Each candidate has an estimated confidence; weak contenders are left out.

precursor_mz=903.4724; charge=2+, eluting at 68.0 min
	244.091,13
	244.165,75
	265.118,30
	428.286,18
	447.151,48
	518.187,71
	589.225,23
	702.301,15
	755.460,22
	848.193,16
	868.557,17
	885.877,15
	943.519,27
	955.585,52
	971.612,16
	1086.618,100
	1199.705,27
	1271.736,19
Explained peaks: 244.165: y(2)+ +PK, 428.286: y(4)+ +AL, 755.460: y(7)+ +VLD, 868.557: y(8)+ +L, 955.585: y(9)+ +S, 1086.618: y(10)+ +M, 1199.705: y(11)+ +I, 447.151: b(4)-H2O+, 518.187: b(5)-H2O+, 589.225: b(6)-H2O+, 702.301: b(7)-H2O+, 265.118: a(2)+, 244.091: internal-GDA
Sequence: EYGDAAIMSLVLDALPK
How sure: 90%
Alternative assignments: none
Chemical formula: C81H132N18O26S
Mass error: +1.2 ppm
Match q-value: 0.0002
Organism: Nezara viridula
Observed mass: 1804.930 Da
Order not fixed by the main ion series: E1-A6, V11-D13, A14-L15, P16-K17

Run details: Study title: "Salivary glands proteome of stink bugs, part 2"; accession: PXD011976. Organism: Nezara viridula. Salivary glands from four mature females dissected, crushed and sonicated in extraction buffer; reduced, alkylated, cleaned up with a 2D Clean-Up Kit, digested in solution with trypsin; LC-MS/MS on Q Exactive Plus, positive ion mode. Conditions of this sample: material: salivary glands; sex and stage: mature female; extract: soluble protein extract, trypsin digest. Proteolytic enzyme: trypsin. Acquisition was done on Q Exactive Plus.